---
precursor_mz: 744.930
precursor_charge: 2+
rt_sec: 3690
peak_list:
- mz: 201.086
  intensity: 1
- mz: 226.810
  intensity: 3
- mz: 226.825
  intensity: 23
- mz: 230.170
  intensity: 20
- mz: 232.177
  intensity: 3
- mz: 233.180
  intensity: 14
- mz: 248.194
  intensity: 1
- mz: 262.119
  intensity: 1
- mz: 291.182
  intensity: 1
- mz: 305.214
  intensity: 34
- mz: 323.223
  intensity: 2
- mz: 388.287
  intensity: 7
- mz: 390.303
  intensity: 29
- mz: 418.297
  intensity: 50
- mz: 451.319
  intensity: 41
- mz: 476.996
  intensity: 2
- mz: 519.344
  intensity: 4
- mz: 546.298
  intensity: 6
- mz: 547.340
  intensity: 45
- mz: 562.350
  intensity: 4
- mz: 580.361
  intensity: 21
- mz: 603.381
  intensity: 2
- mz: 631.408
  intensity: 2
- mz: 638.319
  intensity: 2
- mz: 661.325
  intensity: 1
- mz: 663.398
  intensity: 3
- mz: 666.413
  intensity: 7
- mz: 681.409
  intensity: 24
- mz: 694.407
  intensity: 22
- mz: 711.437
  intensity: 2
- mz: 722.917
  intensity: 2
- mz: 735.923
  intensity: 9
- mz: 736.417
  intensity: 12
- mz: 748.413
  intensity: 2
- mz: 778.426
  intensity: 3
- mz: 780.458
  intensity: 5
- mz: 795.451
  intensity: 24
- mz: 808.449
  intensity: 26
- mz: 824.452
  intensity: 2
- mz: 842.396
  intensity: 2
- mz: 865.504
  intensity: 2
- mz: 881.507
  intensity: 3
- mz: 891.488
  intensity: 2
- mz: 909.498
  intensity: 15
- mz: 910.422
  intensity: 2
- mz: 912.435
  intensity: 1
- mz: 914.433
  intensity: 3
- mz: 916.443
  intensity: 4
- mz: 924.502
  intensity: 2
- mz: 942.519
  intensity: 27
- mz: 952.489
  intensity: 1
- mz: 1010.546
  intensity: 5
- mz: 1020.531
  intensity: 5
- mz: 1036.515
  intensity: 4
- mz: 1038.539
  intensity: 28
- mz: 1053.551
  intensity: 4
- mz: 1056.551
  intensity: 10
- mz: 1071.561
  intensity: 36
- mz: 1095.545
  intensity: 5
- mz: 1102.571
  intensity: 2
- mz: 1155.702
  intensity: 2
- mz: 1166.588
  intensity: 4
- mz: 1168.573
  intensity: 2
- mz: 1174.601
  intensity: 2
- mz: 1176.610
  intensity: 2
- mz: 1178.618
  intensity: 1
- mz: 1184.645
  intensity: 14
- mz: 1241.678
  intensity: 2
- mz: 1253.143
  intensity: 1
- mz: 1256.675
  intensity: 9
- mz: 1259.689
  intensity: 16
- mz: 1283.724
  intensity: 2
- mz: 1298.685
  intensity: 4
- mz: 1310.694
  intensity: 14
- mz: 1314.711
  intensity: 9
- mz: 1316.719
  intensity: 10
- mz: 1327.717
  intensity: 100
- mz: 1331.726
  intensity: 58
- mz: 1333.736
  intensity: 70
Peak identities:
| m/z | ion |
|---|---|
| 262.119 | FN internal |
| 305.214 | tag ion |
| 390.303 | a1 |
| 418.297 | b1 |
| 451.319 | y1 |
| 519.344 | a2 |
| 547.340 | b2 |
| 562.350 | y2-H2O |
| 580.361 | y2 |
| 663.398 | y3-H2O |
| 666.413 | a3 |
| 681.409 | y3 |
| 694.407 | b3 |
| 735.923 | prec-H2O 2+ |
| 736.417 | prec-NH3 2+ |
| 778.426 | y4-NH3 |
| 780.458 | a4 |
| 795.451 | y4 |
| 808.449 | b4 |
| 881.507 | a5 |
| 891.488 | b5-H2O |
| 909.498 | b5 |
| 924.502 | y5-H2O |
| 942.519 | y5 |
| 1010.546 | a6 |
| 1020.531 | b6-H2O |
| 1038.539 | b6 |
| 1053.551 | y6-H2O |
| 1071.561 | y6 |
Likeliest peptide: [+304.2071]-IEFNTEK[+304.2071] (near certain, 99%)
Theoretical neutral mass: 1487.8481 Da
Intensity explained: 52%
Bond coverage: 6 of 6
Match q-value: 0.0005
Species: Bdellovibrio bacteriovorus
Neutral mass: 1487.845 Da

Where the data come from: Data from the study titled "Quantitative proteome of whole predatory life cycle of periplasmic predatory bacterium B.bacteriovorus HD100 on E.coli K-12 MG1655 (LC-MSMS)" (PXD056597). The analysed material came from Bdellovibrio bacteriovorus HD100. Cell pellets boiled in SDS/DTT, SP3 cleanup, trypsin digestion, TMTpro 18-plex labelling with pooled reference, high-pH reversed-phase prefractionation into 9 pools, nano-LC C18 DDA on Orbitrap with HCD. Conditions of this sample: strain: HD100 and K-12 MG1655; material: cell pellet; genotype: wild type; medium: Ca/HEPES buffer. The peptides come from proteins digested with trypsin. The mass spectrometer was Orbitrap Fusion Lumos.